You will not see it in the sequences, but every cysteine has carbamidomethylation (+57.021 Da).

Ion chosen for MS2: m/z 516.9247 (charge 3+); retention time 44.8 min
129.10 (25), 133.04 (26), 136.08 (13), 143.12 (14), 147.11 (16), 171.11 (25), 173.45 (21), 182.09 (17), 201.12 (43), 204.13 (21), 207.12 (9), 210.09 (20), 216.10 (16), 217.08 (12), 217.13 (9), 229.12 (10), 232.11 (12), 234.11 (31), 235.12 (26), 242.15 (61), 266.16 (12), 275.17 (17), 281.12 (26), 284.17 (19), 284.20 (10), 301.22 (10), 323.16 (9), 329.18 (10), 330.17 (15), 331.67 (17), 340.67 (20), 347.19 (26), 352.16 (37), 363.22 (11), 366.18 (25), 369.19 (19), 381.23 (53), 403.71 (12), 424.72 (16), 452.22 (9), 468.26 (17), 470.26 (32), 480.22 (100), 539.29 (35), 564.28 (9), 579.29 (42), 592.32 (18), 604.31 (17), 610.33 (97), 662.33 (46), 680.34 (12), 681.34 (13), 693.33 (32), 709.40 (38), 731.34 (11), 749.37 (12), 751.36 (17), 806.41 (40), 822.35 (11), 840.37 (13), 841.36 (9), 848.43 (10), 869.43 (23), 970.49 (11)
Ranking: no confident match
Precursor neutral mass: 1547.752 Da

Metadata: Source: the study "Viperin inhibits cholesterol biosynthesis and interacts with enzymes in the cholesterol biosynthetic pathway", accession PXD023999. Sample species: Homo sapiens. Recorded for this sample: strain: HEK293T; material: cells; genotype: 3x-FLAG empty vector; treatment: anti-FLAG pull-down; extract: anti-FLAG immunoprecipitation. Enzyme used for proteolysis: trypsin. MS instrument: Orbitrap Fusion | fragmentation: HCD.